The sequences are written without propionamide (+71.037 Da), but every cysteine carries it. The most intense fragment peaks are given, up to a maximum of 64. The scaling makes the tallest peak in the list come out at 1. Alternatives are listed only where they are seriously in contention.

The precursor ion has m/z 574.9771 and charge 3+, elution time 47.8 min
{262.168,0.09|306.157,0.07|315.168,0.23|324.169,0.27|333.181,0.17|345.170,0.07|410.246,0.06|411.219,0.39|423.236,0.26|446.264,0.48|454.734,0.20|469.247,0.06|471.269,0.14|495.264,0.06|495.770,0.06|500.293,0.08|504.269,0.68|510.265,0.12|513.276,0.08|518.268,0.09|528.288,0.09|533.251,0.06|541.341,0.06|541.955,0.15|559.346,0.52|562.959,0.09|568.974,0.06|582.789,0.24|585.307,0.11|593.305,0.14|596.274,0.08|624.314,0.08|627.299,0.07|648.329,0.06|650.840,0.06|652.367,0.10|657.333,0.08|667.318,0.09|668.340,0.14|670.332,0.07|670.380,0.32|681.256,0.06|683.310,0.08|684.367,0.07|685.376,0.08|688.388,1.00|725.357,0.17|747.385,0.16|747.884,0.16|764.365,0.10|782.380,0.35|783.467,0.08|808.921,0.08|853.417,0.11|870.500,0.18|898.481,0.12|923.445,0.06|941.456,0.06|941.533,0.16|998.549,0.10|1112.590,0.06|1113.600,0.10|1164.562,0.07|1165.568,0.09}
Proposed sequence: VSHVSTGGGAS(-h2o)LELLEGK
Est. probability: 0.55
Other candidates: VSHVSTGGGASLE(-h2o)LLEGK 0.30
Precursor neutral mass: 1721.909 Da
Interpreted peaks (top candidate):
{262.168,0.09 "none"|306.157,0.07 "b6^2"|315.168,0.23 "y3-H2O"|324.169,0.27 "b3"|333.181,0.17 "y3"|345.170,0.07 "none"|410.246,0.06 "none"|411.219,0.39 "none"|423.236,0.26 "b4"|446.264,0.48 "y4"|454.734,0.20 "none"|469.247,0.06 "none"|471.269,0.14 "y9^2"|495.264,0.06 "none"|495.770,0.06 "none"|500.293,0.08 "none"|504.269,0.68 "none"|510.265,0.12 "b5"|513.276,0.08 "none"|518.268,0.09 "b12^2"|528.288,0.09 "y11^2"|533.251,0.06 "none"|541.341,0.06 "y5-H2O"|541.955,0.15 "none"|559.346,0.52 "y5"|562.959,0.09 "none"|568.974,0.06 "precursor-H2O^3"|582.789,0.24 "b13^2"|585.307,0.11 "none"|593.305,0.14 "b6-H2O"|596.274,0.08 "none"|624.314,0.08 "none"|627.299,0.07 "none"|648.329,0.06 "none"|650.840,0.06 "y14^2"|652.367,0.10 "none"|657.333,0.08 "none"|667.318,0.09 "none"|668.340,0.14 "b7"|670.332,0.07 "none"|670.380,0.32 "y6-H2O"|681.256,0.06 "none"|683.310,0.08 "none"|684.367,0.07 "none"|685.376,0.08 "none"|688.388,1.00 "y6"|725.357,0.17 "b8"|747.385,0.16 "none"|747.884,0.16 "none"|764.365,0.10 "b9-H2O"|782.380,0.35 "b9"|783.467,0.08 "y7-H2O"|808.921,0.08 "none"|853.417,0.11 "b10"|870.500,0.18 "y8"|898.481,0.12 "none"|923.445,0.06 "none"|941.456,0.06 "none"|941.533,0.16 "y9"|998.549,0.10 "y10"|1112.590,0.06 "y12"|1113.600,0.10 "none"|1164.562,0.07 "b13"|1165.568,0.09 "b13 isotope"}

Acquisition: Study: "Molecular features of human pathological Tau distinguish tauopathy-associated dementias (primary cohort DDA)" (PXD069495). The origin of the sample is Homo sapiens. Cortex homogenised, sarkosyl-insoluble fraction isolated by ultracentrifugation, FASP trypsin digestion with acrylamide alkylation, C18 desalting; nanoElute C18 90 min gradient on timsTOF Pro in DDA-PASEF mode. Sample conditions: material: cerebral cortex; clinical group: chronic traumatic encephalopathy; extract: sarkosyl-insoluble fraction. The protease here was trypsin. The mass spectrometer was timsTOF Pro.